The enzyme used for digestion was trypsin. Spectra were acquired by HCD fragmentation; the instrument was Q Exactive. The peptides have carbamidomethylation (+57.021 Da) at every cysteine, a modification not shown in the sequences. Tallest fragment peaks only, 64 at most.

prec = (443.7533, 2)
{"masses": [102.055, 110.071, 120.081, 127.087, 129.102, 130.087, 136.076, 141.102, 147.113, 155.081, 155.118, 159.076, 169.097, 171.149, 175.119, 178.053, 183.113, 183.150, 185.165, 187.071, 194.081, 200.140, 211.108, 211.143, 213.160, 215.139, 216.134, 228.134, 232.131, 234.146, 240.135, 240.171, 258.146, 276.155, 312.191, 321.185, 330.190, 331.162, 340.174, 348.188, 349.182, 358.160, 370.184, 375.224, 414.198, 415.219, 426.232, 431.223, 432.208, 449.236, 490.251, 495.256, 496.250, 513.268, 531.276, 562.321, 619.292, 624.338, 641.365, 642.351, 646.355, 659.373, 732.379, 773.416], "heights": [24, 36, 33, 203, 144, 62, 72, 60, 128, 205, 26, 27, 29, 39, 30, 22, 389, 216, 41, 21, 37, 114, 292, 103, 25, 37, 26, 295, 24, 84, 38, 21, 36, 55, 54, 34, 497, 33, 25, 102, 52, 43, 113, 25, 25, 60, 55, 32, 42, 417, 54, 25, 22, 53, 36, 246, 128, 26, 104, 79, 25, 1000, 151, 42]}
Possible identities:
- LNPLTNSK | high
Modifications: none; Molecular formula: C38H67N11O13; Theoretical neutral mass: 885.4920 Da; Share of listed intensity explained: 65%; Bonds covered: 7 of 7; Neutral mass: 885.492 Da
Peak annotations:
y(1): 147.113
y(2): 234.146
y(3): 348.188
y(4): 449.236
y(5): 562.321
y(6): 659.373
y(6)^2: 330.190
y(7): 773.416
b(2): 228.134
y(1)-18: 129.102
y(1)-17: 130.087
y(2)-18: 216.134
y(3)-17: 331.162
y(4)-18: 431.223
y(4)-17: 432.208
y(6)-18: 641.365
y(6)-17: 642.351
y(6)-18^2: 321.185
b(2)-17: 211.108
a(2): 200.140
int PL-28: 183.150
int PL: 211.143
int LT: 215.139
int PLT: 312.191
int NPLT: 426.232
int PLTNS: 513.268
Probably mixed in: GPIEDVEK/2 at m/z 443.73, with b(2) 155.081, y(2) 276.155, y(3) 375.224, y(4) 490.251, y(5) 619.292, y(6) 732.379